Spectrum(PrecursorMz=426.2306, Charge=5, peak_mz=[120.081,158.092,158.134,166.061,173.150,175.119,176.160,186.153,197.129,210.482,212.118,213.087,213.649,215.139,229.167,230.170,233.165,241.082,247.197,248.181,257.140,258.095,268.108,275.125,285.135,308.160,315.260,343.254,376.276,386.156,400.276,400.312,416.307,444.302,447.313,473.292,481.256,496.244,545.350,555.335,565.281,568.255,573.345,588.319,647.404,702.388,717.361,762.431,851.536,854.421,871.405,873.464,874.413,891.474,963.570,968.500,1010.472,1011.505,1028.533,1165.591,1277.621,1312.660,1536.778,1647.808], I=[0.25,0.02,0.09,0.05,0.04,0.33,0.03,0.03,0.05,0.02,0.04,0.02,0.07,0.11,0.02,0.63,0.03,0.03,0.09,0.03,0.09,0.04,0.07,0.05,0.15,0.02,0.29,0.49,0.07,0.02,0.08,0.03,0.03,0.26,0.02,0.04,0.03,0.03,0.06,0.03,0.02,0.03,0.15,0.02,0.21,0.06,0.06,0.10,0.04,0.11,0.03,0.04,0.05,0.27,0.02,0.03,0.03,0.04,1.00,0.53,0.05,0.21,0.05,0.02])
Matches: {"[TMT6plex]-ITEEIFHHEDK[TMT6plex]DR": "99%"}
Monoisotopic mass: 2126.1162 Da | Share of listed intensity explained: 78% | Backbone bonds with an ion: 11 of 12 | Precursor neutral mass: 2126.117 Da | Order taken from the database: K11-D12
Fragment matches: {"imm F": 120.08, "y1-NH3": 158.09, "y1": 175.12, "intact tag": 230.17, "int. FH-CO": 257.14, "int. HH": 275.13, "int. FH": 285.14, "a1": 315.26, "b1": 343.25, "a2": 416.31, "b2": 444.30, "int. DK[TMT6plex]": 473.29, "a3": 545.35, "b3-H2O": 555.34, "b3": 573.35, "int. DK[TMT6plex]D": 588.32, "y3": 647.40, "b4": 702.39, "int. EDK[TMT6plex]D": 717.36, "y4": 762.43, "y5-H2O": 873.46, "y5": 891.47, "b12-NH3 2+": 968.50, "y6-NH3": 1011.51, "y6": 1028.53, "y7": 1165.59, "y8": 1312.66, "y10-H2O": 1536.78}

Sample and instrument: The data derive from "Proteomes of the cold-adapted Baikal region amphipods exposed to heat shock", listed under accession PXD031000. Recorded for this sample: organism: Eulimnogammarus cyaneus; material: whole body; mixed conditions: heat shock (24.6 °C, 24 h), control 6 °C before and after exposition, pooled reference. Cleavage enzyme: trypsin. Note that the instrument was Q Exactive. Multiply charged fragments may be listed at their singly charged m/z, since the data were charge-deconvoluted.